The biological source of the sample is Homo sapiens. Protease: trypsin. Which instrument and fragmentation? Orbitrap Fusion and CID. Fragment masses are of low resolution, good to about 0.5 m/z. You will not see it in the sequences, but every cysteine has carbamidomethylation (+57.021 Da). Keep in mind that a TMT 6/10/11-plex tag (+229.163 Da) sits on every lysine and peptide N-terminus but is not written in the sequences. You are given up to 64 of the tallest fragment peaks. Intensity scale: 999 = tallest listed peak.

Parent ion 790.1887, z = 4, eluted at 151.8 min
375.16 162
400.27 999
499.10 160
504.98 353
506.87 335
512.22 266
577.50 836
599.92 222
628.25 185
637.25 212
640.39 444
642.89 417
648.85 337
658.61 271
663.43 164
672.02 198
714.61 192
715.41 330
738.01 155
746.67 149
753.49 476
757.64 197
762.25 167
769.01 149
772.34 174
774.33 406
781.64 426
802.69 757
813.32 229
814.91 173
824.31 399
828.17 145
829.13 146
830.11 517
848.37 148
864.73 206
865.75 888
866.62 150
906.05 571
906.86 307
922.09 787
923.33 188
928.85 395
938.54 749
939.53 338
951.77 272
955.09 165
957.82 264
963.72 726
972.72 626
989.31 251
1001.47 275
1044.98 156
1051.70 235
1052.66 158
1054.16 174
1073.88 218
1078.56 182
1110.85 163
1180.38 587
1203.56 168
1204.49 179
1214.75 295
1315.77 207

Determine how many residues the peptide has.
It contains 24 residues.

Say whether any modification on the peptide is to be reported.
Modifications to report: none.

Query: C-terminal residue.
Arginine (R).

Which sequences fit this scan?
KPDVNWGSSTQALTYLNALQHSIR
Probability correct: 90%
Lower-ranked matches: none

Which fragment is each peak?
y3 at 375.16, y4 at 512.22, y5 at 640.39, y6 at 753.49, y8 at 938.54, y9 at 1051.70, y10 at 1214.75, y11 at 1315.77, y11++ at 658.61, y14++ at 814.91, y19++ at 1073.88, y21++ at 1180.38, b3++ at 400.27, b5++ at 506.87, b6++ at 599.92, b8++ at 672.02, b11++ at 830.11, b12++ at 865.75, b13++ at 922.09, b14++ at 972.72, b15++ at 1054.16, b16++ at 1110.85, b21+++ at 928.85, b22+++ at 957.82, b14-H2O++ at 963.72, y8 isotope at 939.53, y9 isotope at 1052.66

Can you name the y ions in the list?
y3, y4, y5, y6, y8, y9, y10, y11, y14, y19 and y21.

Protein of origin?
Solute carrier family 12 member 2 (SLC12A2, P55011), residues 753 to 776.

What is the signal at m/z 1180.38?
Peak m/z 1180.38 -> y21++: the last 21 residues (VNWGSSTQALTYLNALQHSIR), charge 2+.

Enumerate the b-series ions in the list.
b3, b5, b6, b8, b11, b12, b13, b14, b15, b16, b21 and b22.